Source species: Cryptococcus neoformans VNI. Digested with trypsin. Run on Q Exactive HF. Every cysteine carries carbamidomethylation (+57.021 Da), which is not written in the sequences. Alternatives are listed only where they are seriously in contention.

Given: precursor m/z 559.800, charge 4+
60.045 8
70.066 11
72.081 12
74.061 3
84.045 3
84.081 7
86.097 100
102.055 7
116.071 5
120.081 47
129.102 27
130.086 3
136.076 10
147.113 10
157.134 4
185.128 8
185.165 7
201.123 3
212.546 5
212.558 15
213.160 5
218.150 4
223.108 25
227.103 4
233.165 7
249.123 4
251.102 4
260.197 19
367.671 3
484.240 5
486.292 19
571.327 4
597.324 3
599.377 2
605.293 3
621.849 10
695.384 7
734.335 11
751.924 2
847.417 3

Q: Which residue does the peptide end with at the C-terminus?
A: Lysine [K].

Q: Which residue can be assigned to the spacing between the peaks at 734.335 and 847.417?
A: The difference is 113.082, which corresponds to leucine or isoleucine (L/I), residue mass 113.084.

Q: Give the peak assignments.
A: 147.113 y1 +K, 74.061 y1(2+), 260.197 y2 +L, 486.292 y4 +PE, 599.377 y5 +I, 571.327 y10(2+), 621.849 y11(2+) +T, 695.384 y12(2+) +F, 751.924 y13(2+) +L, 251.102 b2 +SY, 605.293 b5 +KPE, 734.335 b6 +E, 367.671 b6(2+), 847.417 b7 +L, 129.102 y1-18, 130.086 y1-17, 60.045 a1, 223.108 a2, 227.103 internal-PE, 249.123 internal-FT, 484.240 internal-KPEE, 70.066 imm P, 84.045 imm E-18, 84.081 imm K-17, 86.097 imm L/I, 102.055 imm E, 120.081 imm F, 136.076 imm Y

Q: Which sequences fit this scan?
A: SYKPEELFTEDGKLIPELK [0.99]

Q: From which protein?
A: Phosphoketolase (CNAG_06923, J9VR37), residues 346 to 364.

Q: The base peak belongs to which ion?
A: It is imm L/I at m/z 86.097: the immonium ion of leucine or isoleucine.

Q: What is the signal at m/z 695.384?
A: m/z: 695.384 | Ion: y12(2+) | Description: the last 12 residues (FTEDGKLIPELK), charge 2+

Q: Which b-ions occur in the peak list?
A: b2, b5, b6 and b7.